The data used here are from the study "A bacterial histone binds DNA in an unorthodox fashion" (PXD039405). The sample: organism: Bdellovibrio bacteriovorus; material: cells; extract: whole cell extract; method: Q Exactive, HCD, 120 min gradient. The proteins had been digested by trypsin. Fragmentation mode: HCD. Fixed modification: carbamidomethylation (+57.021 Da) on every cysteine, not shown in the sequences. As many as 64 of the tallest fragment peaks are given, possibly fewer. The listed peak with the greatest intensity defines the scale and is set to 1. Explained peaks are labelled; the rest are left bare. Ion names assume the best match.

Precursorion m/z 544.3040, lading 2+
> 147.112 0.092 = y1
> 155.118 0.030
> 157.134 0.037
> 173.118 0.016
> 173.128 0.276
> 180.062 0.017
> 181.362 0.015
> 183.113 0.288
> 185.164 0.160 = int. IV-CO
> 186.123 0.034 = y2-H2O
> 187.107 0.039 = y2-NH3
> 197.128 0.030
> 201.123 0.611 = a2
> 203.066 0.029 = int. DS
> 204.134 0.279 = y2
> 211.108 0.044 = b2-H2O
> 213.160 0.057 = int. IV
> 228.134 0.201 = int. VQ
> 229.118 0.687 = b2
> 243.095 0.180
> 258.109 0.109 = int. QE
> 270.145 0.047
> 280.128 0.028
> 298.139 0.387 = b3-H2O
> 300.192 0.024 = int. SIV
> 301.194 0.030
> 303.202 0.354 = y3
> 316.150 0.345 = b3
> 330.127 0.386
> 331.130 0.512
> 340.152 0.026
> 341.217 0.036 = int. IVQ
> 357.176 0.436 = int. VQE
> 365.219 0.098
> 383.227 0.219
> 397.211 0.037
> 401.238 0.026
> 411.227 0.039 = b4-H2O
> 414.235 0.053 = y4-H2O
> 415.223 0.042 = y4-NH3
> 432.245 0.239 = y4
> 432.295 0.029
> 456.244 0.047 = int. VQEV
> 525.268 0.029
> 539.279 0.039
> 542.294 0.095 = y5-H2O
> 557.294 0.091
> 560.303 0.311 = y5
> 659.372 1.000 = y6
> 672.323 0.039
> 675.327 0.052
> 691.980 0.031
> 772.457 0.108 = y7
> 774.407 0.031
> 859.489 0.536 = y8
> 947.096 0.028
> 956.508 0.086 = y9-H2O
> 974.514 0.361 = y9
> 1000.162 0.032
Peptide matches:
* LDSIVQEVGK [99%]
Formula: C47H82N12O17
Mass error: +1.2 ppm
Explained intensity: 72%
Order not fixed by the main ion series: none